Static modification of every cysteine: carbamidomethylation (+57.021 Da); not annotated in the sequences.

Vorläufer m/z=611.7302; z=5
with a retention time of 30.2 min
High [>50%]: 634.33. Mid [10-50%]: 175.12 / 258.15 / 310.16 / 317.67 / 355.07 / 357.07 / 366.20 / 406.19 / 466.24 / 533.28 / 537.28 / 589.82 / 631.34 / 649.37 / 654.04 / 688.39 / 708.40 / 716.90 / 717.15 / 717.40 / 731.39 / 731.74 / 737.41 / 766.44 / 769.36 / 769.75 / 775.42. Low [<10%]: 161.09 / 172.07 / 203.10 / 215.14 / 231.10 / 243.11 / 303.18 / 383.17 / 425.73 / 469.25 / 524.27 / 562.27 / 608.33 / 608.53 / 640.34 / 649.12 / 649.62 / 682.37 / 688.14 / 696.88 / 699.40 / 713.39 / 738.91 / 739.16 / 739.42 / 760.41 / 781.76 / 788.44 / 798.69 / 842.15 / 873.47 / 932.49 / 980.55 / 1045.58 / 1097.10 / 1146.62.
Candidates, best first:
  NGATKAAVHSQLTLLIRGQYSNPPAYGAR: 99%
Chemical formula: C134H216N42O40
Share of listed intensity explained: 53%
Bond coverage: 18 of 28
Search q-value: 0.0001
Species: Drosophila melanogaster
Measured neutral mass: 3053.615 Da
Interpreted peaks:
  172.07 b2
  175.12 y1
  215.14 internal LT
  243.11 b3
  303.18 y3
  317.67 y6 2+
  366.20 y7 2+
  425.73 b9 2+
  466.24 y4
  469.25 b10 2+
  524.27 b11-H2O 2+
  533.28 b11 2+
  537.28 y5
  589.82 b12 2+
  631.34 b13-H2O 2+
  634.33 y6
  640.34 b13 2+
  654.04 b19 3+
  696.88 b14 2+
  708.40 b20 3+
  713.39 b8
  731.39 y7
  737.41 b21 3+
  775.42 b22 3+
  980.55 b19 2+
  1097.10 b21-NH3 2+

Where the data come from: Organism: Drosophila melanogaster. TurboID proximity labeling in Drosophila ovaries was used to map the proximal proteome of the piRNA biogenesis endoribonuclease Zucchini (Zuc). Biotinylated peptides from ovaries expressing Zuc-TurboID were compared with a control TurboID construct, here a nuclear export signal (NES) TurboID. Recorded for this sample: material: ovary; genotype: transgenic Zucchini-TurboID; treatment: bait: Zucchini-TurboID; extract: streptavidin-enriched biotinylated peptides. Peptides were generated by digestion with trypsin. The instrument in this experiment was Orbitrap Eclipse; ions were fragmented by HCD.